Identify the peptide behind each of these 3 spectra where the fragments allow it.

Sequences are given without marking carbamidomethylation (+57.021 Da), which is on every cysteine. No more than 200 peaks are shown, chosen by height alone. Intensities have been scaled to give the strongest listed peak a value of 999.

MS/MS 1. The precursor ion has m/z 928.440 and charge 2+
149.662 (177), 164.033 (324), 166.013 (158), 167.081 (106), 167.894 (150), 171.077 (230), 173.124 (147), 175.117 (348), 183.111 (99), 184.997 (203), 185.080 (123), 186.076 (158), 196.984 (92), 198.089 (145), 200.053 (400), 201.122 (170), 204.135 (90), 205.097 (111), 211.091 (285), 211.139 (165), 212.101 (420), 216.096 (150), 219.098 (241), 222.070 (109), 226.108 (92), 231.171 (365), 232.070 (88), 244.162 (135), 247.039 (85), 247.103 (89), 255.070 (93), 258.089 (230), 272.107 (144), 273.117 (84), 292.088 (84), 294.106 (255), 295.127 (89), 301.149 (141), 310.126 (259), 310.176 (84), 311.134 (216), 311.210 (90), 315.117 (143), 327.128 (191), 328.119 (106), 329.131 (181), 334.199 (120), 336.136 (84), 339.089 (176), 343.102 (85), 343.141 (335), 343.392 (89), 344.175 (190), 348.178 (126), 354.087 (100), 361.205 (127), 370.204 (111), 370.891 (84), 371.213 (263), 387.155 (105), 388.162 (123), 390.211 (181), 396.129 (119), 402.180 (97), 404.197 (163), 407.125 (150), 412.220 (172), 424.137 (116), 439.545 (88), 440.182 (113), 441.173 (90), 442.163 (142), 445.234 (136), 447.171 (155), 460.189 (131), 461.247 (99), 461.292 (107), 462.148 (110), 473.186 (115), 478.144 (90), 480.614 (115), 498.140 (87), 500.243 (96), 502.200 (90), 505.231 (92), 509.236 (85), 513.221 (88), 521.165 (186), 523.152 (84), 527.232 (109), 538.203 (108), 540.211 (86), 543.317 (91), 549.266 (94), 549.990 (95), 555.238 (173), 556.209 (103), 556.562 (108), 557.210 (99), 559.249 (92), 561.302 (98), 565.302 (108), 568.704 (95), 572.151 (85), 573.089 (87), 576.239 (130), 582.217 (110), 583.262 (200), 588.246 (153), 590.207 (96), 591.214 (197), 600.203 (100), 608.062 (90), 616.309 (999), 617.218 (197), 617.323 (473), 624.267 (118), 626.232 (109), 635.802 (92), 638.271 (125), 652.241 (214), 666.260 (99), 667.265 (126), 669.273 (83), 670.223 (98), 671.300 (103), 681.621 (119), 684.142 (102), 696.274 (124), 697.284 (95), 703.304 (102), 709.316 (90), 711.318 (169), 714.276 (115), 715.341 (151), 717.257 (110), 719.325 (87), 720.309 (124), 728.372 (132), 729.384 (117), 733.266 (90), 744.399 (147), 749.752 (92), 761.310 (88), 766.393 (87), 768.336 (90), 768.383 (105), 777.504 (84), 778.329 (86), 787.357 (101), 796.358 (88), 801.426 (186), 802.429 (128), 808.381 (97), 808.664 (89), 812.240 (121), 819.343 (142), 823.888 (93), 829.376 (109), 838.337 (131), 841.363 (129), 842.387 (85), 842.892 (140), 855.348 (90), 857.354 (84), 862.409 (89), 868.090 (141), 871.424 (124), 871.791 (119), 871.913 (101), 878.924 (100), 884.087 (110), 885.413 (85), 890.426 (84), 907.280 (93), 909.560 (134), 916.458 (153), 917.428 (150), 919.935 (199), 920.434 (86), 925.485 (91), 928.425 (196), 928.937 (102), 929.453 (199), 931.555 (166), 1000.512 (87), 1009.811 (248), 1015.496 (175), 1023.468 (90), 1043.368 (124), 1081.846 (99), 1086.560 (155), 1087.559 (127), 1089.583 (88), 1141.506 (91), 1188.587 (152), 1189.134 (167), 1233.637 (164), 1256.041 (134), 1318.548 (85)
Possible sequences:
1. NPNDDLTAVDGKPEGWK (confidence 0.90)
Chemical formula: C80H122N22O29 | Calculated monoisotopic mass: 1854.8748 Da | Bonds covered: 12 of 16 | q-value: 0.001
Ion assignments: 212.101 b2 | 390.211 y3 | 441.173 b4 | 556.209 b5 | 616.309 y5 | 669.273 b6 | 744.399 y6 | 801.426 y7 | 802.429 y7+i | 841.363 b8 | 862.409 y16-H2O^2 | 871.424 y16^2 | 916.458 y8 | 919.935 precursor-NH3^2 | 920.434 precursor-NH3^2+i | 1086.560 y10 | 1087.559 y10+i

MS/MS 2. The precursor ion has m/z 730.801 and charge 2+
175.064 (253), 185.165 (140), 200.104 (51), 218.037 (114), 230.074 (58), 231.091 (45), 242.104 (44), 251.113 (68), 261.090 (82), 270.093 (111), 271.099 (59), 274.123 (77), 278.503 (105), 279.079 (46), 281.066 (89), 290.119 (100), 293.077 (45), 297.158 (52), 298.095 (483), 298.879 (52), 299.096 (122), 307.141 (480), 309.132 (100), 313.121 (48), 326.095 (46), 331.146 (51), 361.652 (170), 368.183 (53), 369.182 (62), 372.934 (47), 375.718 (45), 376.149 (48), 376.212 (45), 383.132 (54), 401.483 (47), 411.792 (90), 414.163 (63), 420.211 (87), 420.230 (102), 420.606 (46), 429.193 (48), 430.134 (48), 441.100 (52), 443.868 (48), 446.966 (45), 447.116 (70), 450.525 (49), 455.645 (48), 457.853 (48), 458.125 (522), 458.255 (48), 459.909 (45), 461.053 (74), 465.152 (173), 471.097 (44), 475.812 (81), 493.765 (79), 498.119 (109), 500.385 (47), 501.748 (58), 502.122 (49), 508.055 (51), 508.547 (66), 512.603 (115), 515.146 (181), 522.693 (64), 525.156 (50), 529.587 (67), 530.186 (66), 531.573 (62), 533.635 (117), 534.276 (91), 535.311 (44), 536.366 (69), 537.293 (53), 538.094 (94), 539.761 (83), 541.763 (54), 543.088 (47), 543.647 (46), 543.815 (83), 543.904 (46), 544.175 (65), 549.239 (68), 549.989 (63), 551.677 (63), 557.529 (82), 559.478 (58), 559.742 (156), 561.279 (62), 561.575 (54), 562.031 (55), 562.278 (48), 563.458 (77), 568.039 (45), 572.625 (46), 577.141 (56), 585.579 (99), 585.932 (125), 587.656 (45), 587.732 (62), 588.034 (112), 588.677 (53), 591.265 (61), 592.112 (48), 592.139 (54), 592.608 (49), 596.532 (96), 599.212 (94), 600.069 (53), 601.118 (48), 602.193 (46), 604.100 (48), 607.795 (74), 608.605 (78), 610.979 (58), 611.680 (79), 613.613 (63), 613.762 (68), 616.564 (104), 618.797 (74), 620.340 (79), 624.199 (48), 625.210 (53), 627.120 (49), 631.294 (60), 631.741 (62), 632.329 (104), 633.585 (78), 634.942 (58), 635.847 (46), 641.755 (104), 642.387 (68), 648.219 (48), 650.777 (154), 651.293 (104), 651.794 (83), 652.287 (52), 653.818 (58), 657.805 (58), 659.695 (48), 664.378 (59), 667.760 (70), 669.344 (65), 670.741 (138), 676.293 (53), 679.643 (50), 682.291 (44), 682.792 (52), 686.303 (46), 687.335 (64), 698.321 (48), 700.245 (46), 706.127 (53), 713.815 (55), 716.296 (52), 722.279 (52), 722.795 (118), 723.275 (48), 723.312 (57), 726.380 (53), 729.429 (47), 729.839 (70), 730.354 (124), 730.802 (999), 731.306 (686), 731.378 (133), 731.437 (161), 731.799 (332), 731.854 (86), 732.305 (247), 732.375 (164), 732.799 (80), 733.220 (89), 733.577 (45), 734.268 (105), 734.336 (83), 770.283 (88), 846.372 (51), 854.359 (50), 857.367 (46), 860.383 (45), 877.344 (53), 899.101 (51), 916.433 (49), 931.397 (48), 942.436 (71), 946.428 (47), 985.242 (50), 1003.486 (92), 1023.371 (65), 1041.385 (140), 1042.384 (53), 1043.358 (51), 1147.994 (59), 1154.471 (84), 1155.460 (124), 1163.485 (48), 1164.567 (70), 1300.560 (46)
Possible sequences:
1. CHCGPGGDSLICK (confidence 0.99)
Chemical formula: C57H93N19O20S3 | Calculated monoisotopic mass: 1459.6006 Da | Bonds covered: 8 of 12 | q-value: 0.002
Ion assignments: 230.074 internal-GGD | 290.119 y2-NH3 | 298.095 b2 | 299.096 b2+i | 307.141 y2 | 368.183 y6^2 | 414.163 internal-PGGDS | 420.230 y3 | 430.134 a3 | 455.645 b9-H2O^2 | 458.125 b3 | 515.146 b4 | 620.340 y5 | 722.279 precursor-NH3^2 | 730.802 precursor^2 | 731.306 precursor^2+i | 1003.486 y10 | 1023.371 b10-H2O | 1041.385 b10 | 1042.384 b10+i | 1154.471 b11 | 1300.560 y12

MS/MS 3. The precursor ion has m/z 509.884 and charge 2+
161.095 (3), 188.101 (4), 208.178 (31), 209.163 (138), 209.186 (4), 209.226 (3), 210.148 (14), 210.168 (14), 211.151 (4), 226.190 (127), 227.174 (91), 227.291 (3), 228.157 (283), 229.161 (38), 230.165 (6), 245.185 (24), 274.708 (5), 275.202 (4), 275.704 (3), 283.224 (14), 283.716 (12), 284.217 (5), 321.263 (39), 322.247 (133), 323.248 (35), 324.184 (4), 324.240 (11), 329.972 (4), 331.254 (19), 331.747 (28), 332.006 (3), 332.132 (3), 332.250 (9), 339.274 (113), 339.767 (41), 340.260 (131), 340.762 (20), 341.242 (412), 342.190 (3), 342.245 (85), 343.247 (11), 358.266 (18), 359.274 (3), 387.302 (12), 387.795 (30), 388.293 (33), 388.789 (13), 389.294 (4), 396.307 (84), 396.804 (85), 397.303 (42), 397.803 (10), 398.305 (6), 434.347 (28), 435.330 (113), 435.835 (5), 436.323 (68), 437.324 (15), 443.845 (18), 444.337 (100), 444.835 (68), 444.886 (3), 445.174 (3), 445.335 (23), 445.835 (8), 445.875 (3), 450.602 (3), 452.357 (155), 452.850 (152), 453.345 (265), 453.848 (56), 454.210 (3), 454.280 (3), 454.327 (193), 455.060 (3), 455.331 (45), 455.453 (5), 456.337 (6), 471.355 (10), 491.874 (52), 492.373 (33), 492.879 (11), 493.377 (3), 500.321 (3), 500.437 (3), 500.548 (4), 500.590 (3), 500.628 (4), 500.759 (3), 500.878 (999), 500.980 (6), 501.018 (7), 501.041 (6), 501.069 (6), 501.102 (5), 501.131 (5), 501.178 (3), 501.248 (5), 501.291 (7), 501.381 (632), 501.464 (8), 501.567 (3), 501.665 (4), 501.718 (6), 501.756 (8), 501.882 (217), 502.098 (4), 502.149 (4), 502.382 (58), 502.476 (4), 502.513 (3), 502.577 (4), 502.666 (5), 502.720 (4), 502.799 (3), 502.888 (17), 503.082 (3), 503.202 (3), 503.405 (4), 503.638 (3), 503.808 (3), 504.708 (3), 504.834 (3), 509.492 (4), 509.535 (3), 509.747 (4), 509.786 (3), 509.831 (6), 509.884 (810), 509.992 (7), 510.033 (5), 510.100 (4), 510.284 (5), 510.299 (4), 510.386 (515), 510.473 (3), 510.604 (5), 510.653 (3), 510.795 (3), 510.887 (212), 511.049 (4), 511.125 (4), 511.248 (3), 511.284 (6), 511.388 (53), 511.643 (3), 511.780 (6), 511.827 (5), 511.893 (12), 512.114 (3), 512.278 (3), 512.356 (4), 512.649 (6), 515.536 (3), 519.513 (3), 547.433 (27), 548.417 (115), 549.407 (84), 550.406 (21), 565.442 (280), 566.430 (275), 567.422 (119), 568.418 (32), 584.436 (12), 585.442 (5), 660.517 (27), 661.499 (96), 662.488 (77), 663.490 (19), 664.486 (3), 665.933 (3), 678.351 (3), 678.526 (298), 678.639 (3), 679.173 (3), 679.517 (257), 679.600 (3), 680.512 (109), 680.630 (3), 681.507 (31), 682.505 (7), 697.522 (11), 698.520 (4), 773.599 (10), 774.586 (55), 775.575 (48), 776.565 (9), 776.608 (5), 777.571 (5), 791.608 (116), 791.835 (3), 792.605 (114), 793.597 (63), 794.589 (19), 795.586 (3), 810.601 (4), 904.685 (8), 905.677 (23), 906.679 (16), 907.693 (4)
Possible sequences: unidentified

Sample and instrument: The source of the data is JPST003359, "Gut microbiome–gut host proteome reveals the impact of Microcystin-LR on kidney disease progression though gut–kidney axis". The study asks how the cyanotoxin microcystin-LR affects chronic kidney disease progression through the gut–kidney axis, using gut microbiome and gut host proteome profiling. Animals were in four groups: control, microcystin-LR exposure, adenine-induced kidney disease, and adenine plus microcystin-LR, with repeat injections per animal. Digest: trypsin.